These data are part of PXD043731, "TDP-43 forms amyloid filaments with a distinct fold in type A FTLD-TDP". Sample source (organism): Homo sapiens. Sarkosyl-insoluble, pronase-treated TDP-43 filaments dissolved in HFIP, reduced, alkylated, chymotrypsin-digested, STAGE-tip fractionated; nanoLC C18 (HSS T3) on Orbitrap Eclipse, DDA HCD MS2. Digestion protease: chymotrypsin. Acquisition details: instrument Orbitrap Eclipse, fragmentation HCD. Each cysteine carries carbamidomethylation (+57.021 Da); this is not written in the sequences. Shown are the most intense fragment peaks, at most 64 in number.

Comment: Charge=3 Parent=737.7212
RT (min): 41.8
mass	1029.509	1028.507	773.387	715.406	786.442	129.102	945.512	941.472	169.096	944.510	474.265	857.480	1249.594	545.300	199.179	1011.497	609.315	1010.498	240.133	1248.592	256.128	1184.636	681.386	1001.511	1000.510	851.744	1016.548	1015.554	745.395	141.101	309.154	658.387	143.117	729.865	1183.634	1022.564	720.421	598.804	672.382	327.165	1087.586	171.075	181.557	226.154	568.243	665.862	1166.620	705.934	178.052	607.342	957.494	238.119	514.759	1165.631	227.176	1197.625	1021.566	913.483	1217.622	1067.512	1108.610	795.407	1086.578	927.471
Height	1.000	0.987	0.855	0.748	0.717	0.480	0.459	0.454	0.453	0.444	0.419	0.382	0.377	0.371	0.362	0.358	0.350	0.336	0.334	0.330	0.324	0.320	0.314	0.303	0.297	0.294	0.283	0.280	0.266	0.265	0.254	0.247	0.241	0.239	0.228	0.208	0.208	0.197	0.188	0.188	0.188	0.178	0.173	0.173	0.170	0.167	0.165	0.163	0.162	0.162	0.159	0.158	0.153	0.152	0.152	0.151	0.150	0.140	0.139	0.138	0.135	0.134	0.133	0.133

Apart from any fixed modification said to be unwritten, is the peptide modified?
No, none.

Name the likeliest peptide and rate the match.
SVGRQSSAPASPAASAAGLAGQAAK (prob. 0.99)

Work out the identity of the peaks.
129.102 [y1-H2O] | 169.096 [b2-H2O] | 238.119 [int SAP-H2O] | 240.133 [int APA] | 256.128 [int SAP] | 327.165 [int SAPA] | 474.265 [y5] | 514.759 [b11++] | 545.300 [y6] | 598.804 [b13++] | 658.387 [y7] | 715.406 [y8] | 745.395 [a8] | 773.387 [b8] | 786.442 [y9] | 857.480 [y10] | 913.483 [a10] | 941.472 [b10] | 944.510 [y11] | 945.512 [y11 isotope] | 1000.510 [a11] | 1001.511 [a11 isotope] | 1010.498 [b11-H2O] | 1011.497 [b11-H2O isotope] | 1015.554 [y12] | 1028.507 [b11] | 1029.509 [b11 isotope] | 1086.578 [y13] | 1165.631 [y14-H2O] | 1166.620 [y14-NH3] | 1183.634 [y14] | 1184.636 [y14 isotope]

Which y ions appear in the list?
y5, y6, y7, y8, y9, y10, y11, y12, y13 and y14.

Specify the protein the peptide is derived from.
Isoform 5 of Calcium/calmodulin-dependent protein kinase type II subunit gamma (CAMK2G, Q13555-5), residues 315 to 339; the same sequence is also encoded elsewhere (other genes: 1).

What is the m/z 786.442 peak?
The ion observed at m/z 786.442 is y9. It represents the last 9 residues (AGLAGQAAK), charge 1+.

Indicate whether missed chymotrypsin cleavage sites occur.
The peptide has 1, after L19.